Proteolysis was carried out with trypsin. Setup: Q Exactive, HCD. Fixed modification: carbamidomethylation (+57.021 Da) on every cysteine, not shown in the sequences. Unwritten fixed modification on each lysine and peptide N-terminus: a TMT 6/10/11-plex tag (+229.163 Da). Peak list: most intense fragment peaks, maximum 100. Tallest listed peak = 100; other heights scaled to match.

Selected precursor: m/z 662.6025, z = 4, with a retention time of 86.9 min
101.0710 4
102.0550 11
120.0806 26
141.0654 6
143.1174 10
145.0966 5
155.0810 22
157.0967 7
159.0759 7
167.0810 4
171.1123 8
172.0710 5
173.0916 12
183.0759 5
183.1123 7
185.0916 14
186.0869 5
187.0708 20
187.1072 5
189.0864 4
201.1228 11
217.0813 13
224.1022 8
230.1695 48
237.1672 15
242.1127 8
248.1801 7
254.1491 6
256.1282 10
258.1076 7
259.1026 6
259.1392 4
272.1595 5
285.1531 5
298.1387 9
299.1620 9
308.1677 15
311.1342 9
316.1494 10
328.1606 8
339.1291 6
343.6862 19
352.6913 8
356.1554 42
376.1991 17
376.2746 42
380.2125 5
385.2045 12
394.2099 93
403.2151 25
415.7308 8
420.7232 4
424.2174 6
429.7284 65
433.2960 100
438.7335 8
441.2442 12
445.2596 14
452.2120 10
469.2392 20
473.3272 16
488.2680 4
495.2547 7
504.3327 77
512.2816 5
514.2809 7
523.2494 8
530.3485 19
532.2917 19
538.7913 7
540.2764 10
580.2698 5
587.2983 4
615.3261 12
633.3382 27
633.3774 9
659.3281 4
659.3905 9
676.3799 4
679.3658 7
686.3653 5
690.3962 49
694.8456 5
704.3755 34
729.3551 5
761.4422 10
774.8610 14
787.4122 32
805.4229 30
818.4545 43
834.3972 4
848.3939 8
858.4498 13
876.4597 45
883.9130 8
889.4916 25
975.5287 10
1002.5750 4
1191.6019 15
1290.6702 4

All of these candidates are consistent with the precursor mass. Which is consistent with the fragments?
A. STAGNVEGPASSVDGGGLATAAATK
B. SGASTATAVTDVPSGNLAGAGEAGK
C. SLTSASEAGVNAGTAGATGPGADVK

Candidate B: SGASTATAVTDVPSGNLAGAGEAGK.

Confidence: 99%
Peak identities: y2 (433.2960), y3 (504.3327), y5 (690.3962), tag ion (230.1695), b8 (876.4597), y7 (818.4545), internal-PSGN (356.1554), y1 (376.2746), b6 (704.3755), b7-H2O (787.4122), b7 (805.4229), b5 (633.3382), y8 (889.4916), internal-TA-H2O (155.0810), internal-PSGNL (469.2392), internal-GE (187.0708), b4 (532.2917), b11 (1191.6019), b3 (445.2596), internal-PS (185.0916), internal-TD (217.0813), b8-H2O (858.4498), b5-H2O (615.3261), internal-TA (173.0916), E immonium (102.0550), internal-VT (201.1228), internal-VTD (316.1494), internal-AV-CO (143.1174), internal-PSGNLA (540.2764), b9 (975.5287), y4 (633.3774), internal-VTD-H2O (298.1387), internal-PSG (242.1127), internal-PSG-H2O (224.1022), internal-AV (171.1123), internal-VT-H2O (183.1123), y13 2+ (679.3658), internal-PS-CO (157.0967), b4-H2O (514.2809), internal-AGE (258.1076), internal-AS (159.0759), internal-TAV-H2O (254.1491), internal-SGN (259.1026), internal-AS-H2O (141.0654), internal-TA-CO (145.0966), internal-TAV (272.1595), internal-GN (172.0710), internal-GAG (186.0869), b6-H2O (686.3653), internal-GNL (285.1531), internal-PS-H2O (167.0810), y9 (1002.5750), a6 (676.3799), b12 (1290.6702), internal-ST (189.0864)